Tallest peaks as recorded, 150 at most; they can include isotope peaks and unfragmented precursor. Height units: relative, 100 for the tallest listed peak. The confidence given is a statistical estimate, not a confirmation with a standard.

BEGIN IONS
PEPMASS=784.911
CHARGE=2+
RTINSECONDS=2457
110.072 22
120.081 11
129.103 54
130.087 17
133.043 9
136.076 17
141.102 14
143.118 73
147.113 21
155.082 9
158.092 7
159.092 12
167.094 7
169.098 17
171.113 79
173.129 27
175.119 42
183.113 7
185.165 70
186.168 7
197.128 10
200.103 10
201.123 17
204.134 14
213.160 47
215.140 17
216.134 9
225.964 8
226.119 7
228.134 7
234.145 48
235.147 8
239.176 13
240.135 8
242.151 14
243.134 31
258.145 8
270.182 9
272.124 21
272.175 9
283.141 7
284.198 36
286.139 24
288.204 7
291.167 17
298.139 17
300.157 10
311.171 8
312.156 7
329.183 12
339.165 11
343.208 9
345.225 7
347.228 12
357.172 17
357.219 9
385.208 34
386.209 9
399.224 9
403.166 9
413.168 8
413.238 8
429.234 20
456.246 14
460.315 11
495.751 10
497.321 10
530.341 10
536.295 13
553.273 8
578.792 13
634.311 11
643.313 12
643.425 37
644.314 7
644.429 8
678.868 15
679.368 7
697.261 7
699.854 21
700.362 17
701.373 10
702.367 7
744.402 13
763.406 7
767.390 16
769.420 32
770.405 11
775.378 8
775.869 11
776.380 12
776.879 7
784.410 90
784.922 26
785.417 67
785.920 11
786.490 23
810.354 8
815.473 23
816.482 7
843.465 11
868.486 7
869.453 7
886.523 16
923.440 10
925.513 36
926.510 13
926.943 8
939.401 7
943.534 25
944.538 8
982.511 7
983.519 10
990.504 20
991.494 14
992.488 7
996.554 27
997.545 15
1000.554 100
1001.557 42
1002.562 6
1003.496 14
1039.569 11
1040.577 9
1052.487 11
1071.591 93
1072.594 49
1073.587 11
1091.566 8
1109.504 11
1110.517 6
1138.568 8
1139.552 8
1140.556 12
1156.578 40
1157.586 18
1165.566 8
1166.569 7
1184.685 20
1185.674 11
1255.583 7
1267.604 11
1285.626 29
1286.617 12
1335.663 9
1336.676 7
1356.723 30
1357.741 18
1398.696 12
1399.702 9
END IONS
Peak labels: y1 +K at 147.113, y2 +S at 234.145, y3 +L at 347.228, y4 +I at 460.315, y6 +H[Carbamidomethyl]D at 769.420, y7 +V at 868.486, y8 +G at 925.513, y9 +A at 996.554, y10 +C[Carbamidomethyl] at 1156.578, y10(2+) at 578.792, y11 +E at 1285.626, y11(2+) at 643.313, y12 +L at 1398.696, y12(2+) at 699.854, b2 +AV at 171.113, b3 +L at 284.198, b4 +E at 413.238, b10 at 1109.504, b12 +IL at 1335.663, y1-H2O at 129.103, y1-NH3 at 130.087, y2-H2O at 216.134, y10-H2O at 1138.568, y10-NH3 at 1139.552, y11-H2O at 1267.604, y11-H2O(2+) at 634.311, a2 at 143.118, int(AGV) at 228.134, int(LEC[Carbamidomethyl]) at 403.166, int(DILS) at 429.234, Imm-H at 110.072, Imm-C(cam) at 133.043, y2 isotope at 235.147, y12(2+) isotope at 700.362, y8 isotope at 926.510, y10 isotope at 1157.586, b12 isotope at 1336.676, y12 isotope at 1399.702
Hits:
1) AVLEC[Carbamidomethyl]AGVH[Carbamidomethyl]DILSK (confidence 60%)
2) AVLEC[Carbamidomethyl]AGVHD[Carbamidomethyl]ILSK (confidence 15%)
Same sequence; the site is what is uncertain.
Measured neutral mass: 1567.807 Da

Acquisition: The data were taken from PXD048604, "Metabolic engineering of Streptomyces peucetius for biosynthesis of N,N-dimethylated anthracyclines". Species sampled: Streptomyces peucetius subsp. caesius. The protease here was trypsin. The measurements used Q Exactive HF as the mass spectrometer and HCD for fragmentation.